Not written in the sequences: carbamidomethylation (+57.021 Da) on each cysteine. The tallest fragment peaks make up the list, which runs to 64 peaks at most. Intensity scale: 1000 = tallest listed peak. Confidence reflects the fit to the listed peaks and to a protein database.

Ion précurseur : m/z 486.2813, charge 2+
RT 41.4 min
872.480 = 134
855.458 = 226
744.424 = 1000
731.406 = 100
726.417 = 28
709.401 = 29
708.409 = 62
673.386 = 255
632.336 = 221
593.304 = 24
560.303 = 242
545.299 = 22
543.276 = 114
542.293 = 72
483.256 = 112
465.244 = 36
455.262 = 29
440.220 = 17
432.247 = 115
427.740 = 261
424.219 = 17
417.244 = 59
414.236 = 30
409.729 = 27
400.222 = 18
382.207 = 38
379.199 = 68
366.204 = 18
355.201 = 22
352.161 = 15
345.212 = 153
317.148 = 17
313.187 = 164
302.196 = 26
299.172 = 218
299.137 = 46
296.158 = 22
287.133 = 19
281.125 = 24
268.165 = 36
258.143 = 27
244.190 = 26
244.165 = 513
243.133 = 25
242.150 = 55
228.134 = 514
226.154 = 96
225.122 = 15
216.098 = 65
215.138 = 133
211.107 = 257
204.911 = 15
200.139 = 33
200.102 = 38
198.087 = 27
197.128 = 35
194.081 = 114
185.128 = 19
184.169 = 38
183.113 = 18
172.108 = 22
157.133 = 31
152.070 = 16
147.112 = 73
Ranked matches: {"VQAIQSTPK": "secure, 99%"}
Modifications: none | Chemical formula: C42H74N12O14 | Calculated monoisotopic mass: 970.5447 Da | Backbone bonds with an ion: 8 of 8 | From protein: Bifunctional protein GlmU (glmU, Q6MHV9) | Residues: 208-216 | Stretches of unproven order: none
Ions assigned: 147.112 y1+ | 157.133 internal AI-CO | 172.108 internal QA-CO | 185.128 internal AI | 198.087 internal QS-H2O | 200.102 internal QA | 200.139 a2+ | 211.107 b2-NH3+ | 216.098 internal QS | 226.154 y2-H2O+ | 228.134 b2+ | 242.150 internal IQ | 244.165 y2+ | 299.172 b3+ | 313.187 internal QAI | 317.148 internal QST | 345.212 y3+ | 414.236 y4-H2O+ | 427.740 y8-H2O++ | 432.247 y4+ | 542.293 y5-H2O+ | 543.276 y5-NH3+ | 560.303 y5+ | 673.386 y6+ | 726.417 y7-H2O+ | 744.424 y7+ | 855.458 y8-NH3+ | 872.480 y8+

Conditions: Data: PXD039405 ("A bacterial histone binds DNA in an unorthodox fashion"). Sample conditions: organism: Bdellovibrio bacteriovorus; material: cells; extract: whole cell extract; method: Q Exactive, HCD, 120 min gradient. Cleaved with trypsin. Peptides were fragmented with HCD.